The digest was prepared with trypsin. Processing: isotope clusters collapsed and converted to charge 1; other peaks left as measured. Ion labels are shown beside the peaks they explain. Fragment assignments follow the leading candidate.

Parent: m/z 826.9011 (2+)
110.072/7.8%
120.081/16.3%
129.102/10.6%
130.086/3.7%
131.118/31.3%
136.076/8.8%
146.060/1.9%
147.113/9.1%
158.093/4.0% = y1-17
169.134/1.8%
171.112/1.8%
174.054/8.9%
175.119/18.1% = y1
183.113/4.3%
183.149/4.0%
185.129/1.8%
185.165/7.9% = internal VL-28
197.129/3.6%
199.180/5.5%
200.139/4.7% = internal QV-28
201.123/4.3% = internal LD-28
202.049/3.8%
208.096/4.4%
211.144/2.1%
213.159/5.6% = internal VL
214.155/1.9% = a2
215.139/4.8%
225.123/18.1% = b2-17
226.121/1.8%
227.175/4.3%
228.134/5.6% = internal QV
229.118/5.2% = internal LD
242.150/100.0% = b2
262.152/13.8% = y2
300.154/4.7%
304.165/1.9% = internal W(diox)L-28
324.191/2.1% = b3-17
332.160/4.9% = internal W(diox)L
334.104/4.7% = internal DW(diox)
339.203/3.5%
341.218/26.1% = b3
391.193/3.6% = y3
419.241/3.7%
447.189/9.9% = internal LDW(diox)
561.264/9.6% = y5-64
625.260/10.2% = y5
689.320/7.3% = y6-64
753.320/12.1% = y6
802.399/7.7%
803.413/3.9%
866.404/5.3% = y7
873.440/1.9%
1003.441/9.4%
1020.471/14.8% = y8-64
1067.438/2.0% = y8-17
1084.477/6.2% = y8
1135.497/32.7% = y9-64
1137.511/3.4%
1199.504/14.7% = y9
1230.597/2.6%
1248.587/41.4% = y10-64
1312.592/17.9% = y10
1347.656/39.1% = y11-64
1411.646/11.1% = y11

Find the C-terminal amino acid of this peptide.
Residue: arginine (R).

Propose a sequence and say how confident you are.
LQVLDW(diox)LQSM(ox)ESR (very likely)